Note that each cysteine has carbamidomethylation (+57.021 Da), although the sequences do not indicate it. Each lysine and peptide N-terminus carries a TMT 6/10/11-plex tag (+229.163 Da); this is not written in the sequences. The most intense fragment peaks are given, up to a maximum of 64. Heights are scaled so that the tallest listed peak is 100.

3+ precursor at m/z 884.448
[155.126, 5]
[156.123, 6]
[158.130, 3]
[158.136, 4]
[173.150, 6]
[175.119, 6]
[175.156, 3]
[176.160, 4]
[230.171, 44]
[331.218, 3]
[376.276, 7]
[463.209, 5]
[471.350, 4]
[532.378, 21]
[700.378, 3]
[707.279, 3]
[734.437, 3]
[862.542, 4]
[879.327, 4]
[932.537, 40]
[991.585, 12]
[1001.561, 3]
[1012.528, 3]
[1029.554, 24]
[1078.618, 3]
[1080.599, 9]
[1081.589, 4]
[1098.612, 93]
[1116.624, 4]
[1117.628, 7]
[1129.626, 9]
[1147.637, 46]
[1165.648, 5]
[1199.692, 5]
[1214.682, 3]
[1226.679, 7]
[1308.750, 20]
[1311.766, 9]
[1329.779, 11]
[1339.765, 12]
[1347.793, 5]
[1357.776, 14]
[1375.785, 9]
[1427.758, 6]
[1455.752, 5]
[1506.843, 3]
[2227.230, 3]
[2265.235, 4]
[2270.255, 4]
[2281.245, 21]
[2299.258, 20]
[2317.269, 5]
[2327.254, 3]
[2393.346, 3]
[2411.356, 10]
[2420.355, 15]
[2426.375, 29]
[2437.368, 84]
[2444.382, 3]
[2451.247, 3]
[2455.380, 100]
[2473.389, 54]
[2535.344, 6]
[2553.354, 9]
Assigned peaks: 376.28 y_1; 532.38 y_2; 734.44 y_4; 932.54 y_6; 331.22 b_1; 862.54 b_4; 991.59 b_5; 1078.62 b_6; 1455.75 b_9; 1001.56 y_7-H3PO4; 1098.61 y_8-H3PO4; 1308.75 y_10-H3PO4; 1147.64 b_7-H3PO4; 1357.78 b_9-H3PO4; 1427.76 a_9; 230.17 tag ion
Rank 1: TSSKESS[Phospho]PIPS[Phospho]PTSDRK, probability 0.98
Calculated monoisotopic mass: 2650.3225 Da
Cleavages seen: 9 of 16
Taxon: Homo sapiens
Precursor neutral mass: 2650.322 Da
Order taken from the database: S2-K4, S7-I9, P10-S11, P12-T13, S14-D15

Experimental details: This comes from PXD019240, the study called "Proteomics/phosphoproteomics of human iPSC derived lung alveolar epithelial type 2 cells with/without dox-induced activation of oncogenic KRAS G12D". The analysed material came from Homo sapiens. The sample: strain: iPSC line with NKX2-1 GFP and SFTPC tdTomato reporters; material: iPSC-derived alveolar epithelial type 2 cells; genotype: doxycycline-inducible KRAS G12D in AAVS1; extract: phosphopeptide enrichment; tmt mix: doxycycline vs vehicle. Enzymatic digestion was performed using trypsin. Instrument used: Q Exactive HF-X. Charge deconvolution was applied to those fragments whose charge was readable.